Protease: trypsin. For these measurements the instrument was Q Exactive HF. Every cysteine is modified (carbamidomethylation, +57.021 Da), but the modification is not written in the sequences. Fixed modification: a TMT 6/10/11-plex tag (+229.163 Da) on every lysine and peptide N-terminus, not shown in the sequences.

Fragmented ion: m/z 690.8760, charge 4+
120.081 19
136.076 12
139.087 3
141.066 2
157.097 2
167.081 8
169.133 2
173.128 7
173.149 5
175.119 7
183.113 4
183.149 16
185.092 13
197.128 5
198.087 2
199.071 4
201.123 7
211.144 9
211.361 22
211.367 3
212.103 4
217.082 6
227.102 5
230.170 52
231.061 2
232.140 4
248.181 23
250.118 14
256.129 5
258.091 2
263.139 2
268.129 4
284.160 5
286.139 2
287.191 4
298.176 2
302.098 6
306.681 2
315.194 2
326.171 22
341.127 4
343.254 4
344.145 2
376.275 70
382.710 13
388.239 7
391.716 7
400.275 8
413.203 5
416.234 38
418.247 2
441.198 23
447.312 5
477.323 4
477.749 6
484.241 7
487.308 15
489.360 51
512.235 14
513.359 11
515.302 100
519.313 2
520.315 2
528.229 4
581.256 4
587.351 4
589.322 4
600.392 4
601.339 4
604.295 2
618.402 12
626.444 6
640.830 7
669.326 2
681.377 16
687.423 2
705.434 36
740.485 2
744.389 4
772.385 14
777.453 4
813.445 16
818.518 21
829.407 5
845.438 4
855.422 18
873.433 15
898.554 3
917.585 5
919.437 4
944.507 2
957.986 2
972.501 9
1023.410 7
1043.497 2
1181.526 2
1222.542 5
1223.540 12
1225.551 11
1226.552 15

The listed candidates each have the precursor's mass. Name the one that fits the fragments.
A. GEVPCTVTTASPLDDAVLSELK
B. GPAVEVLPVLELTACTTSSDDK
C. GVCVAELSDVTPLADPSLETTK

Option A, GEVPCTVTTASPLDDAVLSELK.

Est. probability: 99%
Explained peaks: 157.10 (internal-SP-CO), 167.08 (internal-SP-H2O), 169.13 (internal-VP-CO), 173.13 (internal-TV-CO), 183.11 (internal-TV-H2O), 183.15 (internal-PL-CO), 185.09 (internal-SP), 197.13 (internal-VP), 199.07 (internal-SE-H2O), 201.12 (internal-TV), 211.14 (internal-PL), 217.08 (internal-SE), 230.17 (intact tag), 231.06 (internal-DD), 256.13 (internal-ASP), 258.09 (internal-PC), 286.14 (internal-DAV), 287.19 (b1), 298.18 (internal-SPL), 302.10 (internal-DDA), 326.17 (internal-EVP), 344.15 (internal-LDD), 376.28 (y1), 388.24 (a2), 413.20 (internal-SPLD), 416.23 (b2), 441.20 (internal-PLDD), 487.31 (a3), 489.36 (y2), 512.24 (internal-PLDDA), 515.30 (b3), 600.39 (y3-H2O), 618.40 (y3), 687.42 (y4-H2O), 705.43 (y4), 744.39 (a5), 772.39 (b5), 818.52 (y5), 845.44 (a6), 855.42 (b6-H2O), 873.43 (b6), 917.59 (y6), 944.51 (a7), 972.50 (b7)